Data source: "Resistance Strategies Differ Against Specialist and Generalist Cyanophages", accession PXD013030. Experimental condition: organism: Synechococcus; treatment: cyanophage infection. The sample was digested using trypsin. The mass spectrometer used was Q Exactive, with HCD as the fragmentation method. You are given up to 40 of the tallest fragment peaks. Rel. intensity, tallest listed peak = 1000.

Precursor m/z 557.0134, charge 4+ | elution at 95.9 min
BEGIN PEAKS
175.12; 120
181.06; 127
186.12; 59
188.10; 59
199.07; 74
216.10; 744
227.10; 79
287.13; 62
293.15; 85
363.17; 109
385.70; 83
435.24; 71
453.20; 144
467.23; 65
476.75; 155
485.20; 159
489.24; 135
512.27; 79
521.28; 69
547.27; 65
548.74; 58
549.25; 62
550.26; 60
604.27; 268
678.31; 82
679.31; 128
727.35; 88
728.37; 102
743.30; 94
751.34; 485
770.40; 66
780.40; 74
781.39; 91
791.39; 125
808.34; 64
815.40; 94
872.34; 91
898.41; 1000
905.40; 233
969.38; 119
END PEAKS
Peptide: [Carbamidomethyl]-KGHYLNVTANTPEEM[Oxidation]YER (outside chance, 35%); else K[Carbamidomethyl]GHYLNVTANTPEEM[Oxidation]YER (outside chance, 25%); else KGH[Carbamidomethyl]YLNVTANTPEEM[Oxidation]YER (outside chance, 10%)
Identified fragments, assuming the first:
175.12 → y1+
467.23 → y3+
743.30 → y5+
872.34 → y6+
485.20 → y7++
186.12 → b1+
770.40 → b6+
385.70 → b6++
435.24 → b7++
521.28 → b9++
287.13 → y2-NH3+
550.26 → y4-CH4SO+
679.31 → y5-CH4SO+
808.34 → y6-CH4SO+
905.40 → y7-CH4SO+
453.20 → y7-CH4SO++
476.75 → b8-H2O++
512.27 → b9-H2O++